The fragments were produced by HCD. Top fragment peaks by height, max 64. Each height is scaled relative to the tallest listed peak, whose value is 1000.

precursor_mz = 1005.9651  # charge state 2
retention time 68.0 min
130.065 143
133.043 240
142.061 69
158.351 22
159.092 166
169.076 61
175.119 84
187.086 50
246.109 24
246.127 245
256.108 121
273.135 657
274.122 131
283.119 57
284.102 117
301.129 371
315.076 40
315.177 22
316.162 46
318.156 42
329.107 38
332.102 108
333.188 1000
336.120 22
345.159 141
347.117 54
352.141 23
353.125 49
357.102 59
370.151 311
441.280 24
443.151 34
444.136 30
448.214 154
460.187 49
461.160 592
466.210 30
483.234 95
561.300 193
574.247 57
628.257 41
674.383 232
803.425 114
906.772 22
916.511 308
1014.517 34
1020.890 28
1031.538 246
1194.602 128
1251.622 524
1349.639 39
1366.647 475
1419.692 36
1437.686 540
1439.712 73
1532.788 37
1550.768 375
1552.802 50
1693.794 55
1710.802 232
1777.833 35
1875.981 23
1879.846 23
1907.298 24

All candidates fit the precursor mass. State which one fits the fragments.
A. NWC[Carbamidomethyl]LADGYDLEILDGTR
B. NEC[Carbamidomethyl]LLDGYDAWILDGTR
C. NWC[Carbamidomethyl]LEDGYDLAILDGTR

Candidate A. Matches among the b and y ions: 17 for A, 5 for B and 11 for C.

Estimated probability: 99%
Matched peaks:
immonium C(cam)	133.04
immonium W	159.09
y1	175.12
internal C[Carbamidomethyl]L-CO	246.13
a2	273.14
internal C[Carbamidomethyl]L	274.12
b2-H2O	283.12
b2-NH3	284.10
b2	301.13
y3-H2O	315.18
y3-NH3	316.16
y3	333.19
internal DGY	336.12
internal C[Carbamidomethyl]LA	345.16
internal WC[Carbamidomethyl]	347.12
b3-H2O	443.15
b3-NH3	444.14
y4	448.21
internal C[Carbamidomethyl]LAD	460.19
b3	461.16
y5	561.30
b4	574.25
b5-NH3	628.26
y6	674.38
y7	803.43
y8	916.51
y9-NH3	1014.52
y9	1031.54
y10	1194.60
y11	1251.62
y12	1366.65
y13	1437.69
y14	1550.77
y15	1710.80
y16-NH3	1879.85